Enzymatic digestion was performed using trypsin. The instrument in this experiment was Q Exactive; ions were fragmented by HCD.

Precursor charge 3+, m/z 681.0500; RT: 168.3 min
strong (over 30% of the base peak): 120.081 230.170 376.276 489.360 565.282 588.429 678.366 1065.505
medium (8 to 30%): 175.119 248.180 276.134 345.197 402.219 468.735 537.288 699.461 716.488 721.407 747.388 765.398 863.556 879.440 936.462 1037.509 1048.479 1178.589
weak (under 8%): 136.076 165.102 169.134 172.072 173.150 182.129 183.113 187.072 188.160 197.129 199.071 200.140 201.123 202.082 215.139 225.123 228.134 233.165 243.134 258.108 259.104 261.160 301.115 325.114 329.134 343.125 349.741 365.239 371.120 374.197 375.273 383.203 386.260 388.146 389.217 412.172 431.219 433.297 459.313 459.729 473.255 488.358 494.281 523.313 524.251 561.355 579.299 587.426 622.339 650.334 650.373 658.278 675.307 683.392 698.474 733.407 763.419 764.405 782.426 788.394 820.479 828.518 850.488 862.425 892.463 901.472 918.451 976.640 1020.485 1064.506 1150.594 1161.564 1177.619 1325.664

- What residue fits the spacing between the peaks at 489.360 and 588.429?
  The separation is 99.069, consistent with valine (V) at residue mass 99.068.

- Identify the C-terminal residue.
  That is lysine (K).

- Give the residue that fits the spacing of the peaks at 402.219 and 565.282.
  The match is tyrosine (Y): gap 163.063, residue mass 163.063.

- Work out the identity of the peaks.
  376.28 -> y1, 489.36 -> y2, 588.43 -> y3, 716.49 -> y4, 863.56 -> y5, 976.64 -> y6, 345.20 -> b1, 402.22 -> b2, 565.28 -> b3, 678.37 -> b4, 765.40 -> b5, 879.44 -> b6, 936.46 -> b7, 1065.51 -> b8, 1178.59 -> b9, 1325.66 -> b10, 698.47 -> y4-H2O, 699.46 -> y4-NH3, 747.39 -> b5-H2O, 918.45 -> b7-H2O, 1048.48 -> b8-NH3, 1161.56 -> b9-NH3, 537.29 -> a3, 650.37 -> a4, 1037.51 -> a8, 1150.59 -> a9, 172.07 -> int(NG), 183.11 -> int(IS-H2O), 187.07 -> int(GE), 200.14 -> int(QV-CO), 201.12 -> int(IS), 202.08 -> int(SN), 215.14 -> int(EL-CO), 225.12 -> int(EL-H2O), 228.13 -> int(QV), 233.17 -> int(LF-CO), 243.13 -> int(EL), 259.10 -> int(SNG), 261.16 -> int(LF), 276.13 -> int(FQ), 301.12 -> int(NGE), 388.15 -> int(SNGE), 389.22 -> int(LFQ), 120.08 -> imm F, 136.08 -> imm Y, 230.17 -> cleaved tag

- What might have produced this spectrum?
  {"(+229.16)-DGYISNGELFQVLK(+229.16)": "high, 99%"}

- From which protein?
  Calcineurin subunit B type 1 (PPP3R1, P63098), residues 104 to 117; the same sequence is also encoded elsewhere (other genes: 1).

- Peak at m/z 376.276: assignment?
  The signal at m/z 376.276 corresponds to y1, namely the last residue (K), charge 1+.

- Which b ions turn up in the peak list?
  b1, b2, b3, b4, b5, b6, b7, b8, b9 and b10.

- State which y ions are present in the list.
  y1, y2, y3, y4, y5 and y6.